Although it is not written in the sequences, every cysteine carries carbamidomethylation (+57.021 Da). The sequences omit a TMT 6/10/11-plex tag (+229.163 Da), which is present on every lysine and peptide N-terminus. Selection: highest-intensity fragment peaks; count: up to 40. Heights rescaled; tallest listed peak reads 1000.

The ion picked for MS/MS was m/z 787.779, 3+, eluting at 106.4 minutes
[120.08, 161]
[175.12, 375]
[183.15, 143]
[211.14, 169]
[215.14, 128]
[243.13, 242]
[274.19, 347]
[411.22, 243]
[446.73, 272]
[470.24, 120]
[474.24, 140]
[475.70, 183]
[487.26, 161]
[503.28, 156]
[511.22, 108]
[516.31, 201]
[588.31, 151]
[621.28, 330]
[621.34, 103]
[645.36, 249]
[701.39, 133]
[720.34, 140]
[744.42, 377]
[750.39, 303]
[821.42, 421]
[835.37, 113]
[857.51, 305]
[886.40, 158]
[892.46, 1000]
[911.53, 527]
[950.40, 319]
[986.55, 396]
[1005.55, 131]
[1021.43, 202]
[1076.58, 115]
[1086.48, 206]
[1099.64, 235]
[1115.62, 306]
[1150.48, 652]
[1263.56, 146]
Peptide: DIYEAAIAAVGFPLITPSQR (90%)
Formula: C106[13C]4H174N25[15N]O31
Explained intensity: 39%
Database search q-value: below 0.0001
Protein match: Nitrate import ATP-binding protein NrtC (nrtC, P38045)
Residues: 601-620
Organism: Synechococcus elongatus
Explained peaks:
| m/z | ion |
|---|---|
| 120.08 | F immonium |
| 175.12 | y1 |
| 470.24 | y4-NH3 |
| 487.26 | y4 |
| 588.31 | y5 |
| 621.34 | b3 |
| 701.39 | y6 |
| 750.39 | b4 |
| 821.42 | b5 |
| 892.46 | b6 |
| 911.53 | y8 |
| 1005.55 | b7 |
| 1076.58 | b8 |
| 1115.62 | y10 |

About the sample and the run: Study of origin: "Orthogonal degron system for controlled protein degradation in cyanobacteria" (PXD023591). The sample was sourced from Synechococcus elongatus PCC 7942 = FACHB-805. Conditions of this sample: strain: PCC 7942; method: TMT labelling, nanoLC-MS/MS Q Exactive HF-X, HCD DDA; mixed conditions: uninduced, 2 h induced, 4 h induced degron system (3 replicates each). The protein sample was treated with trypsin for digestion.